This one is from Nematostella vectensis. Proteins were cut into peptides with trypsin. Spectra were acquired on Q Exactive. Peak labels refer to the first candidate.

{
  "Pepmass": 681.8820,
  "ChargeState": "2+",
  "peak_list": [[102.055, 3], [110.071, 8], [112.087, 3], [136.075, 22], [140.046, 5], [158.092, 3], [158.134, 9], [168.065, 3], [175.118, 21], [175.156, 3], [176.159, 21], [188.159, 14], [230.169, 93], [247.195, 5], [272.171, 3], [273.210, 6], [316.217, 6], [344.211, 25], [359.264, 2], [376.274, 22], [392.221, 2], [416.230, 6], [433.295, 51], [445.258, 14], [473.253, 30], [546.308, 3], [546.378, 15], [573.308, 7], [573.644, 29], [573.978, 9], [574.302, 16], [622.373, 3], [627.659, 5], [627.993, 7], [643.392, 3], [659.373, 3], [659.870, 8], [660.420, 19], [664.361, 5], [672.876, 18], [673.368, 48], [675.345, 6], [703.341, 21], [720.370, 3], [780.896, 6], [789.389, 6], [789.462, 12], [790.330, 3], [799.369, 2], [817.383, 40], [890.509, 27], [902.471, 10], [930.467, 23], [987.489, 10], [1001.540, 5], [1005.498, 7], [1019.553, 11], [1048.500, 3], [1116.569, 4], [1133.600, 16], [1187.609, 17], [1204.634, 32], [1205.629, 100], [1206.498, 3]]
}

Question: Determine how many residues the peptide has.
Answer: 8 amino acid residues.

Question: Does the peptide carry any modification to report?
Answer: Yes. On the peptide: a TMT 6/10/11-plex tag on the N-terminus and a TMT 6/10/11-plex tag on K8.

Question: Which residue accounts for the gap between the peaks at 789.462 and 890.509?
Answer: The residue matching the gap of 101.047 is threonine (T), residue mass 101.048.

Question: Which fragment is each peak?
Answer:
y1 +K[TMT6plex]: 376.274
y2 +G: 433.295
y3 +I: 546.378
y4 +N: 660.420
y5 +E: 789.462
y6 +T: 890.509
y7 +E: 1019.553
b1 +[TMT6plex]-N: 344.211
b2 +E: 473.253
b3 +T: 574.302
b4 +E: 703.341
b5 +N: 817.383
b6 +I: 930.467
b7 +G: 987.489
y4-NH3: 643.392
y7-H2O: 1001.540
b5-H2O: 799.369
a1: 316.217
a2: 445.258
a3: 546.308
a4: 675.345
a5: 789.389
a6: 902.471
precursor-H2O^2+: 672.876
precursor-NH3^2+: 673.368
immonium E: 102.055
tag ion: 230.169

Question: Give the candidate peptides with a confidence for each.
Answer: [TMT6plex]-NETENIGK[TMT6plex] (near certain)

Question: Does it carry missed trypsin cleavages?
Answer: Zero missed sites.

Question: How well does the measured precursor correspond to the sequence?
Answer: The m/z should be 681.8851 in theory, so the error is -4.5 ppm.

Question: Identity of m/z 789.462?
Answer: mz=789.462; ion=y5; description=the last 5 residues (ENIGK), charge 1+

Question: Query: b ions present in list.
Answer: b1, b2, b3, b4, b5, b6 and b7.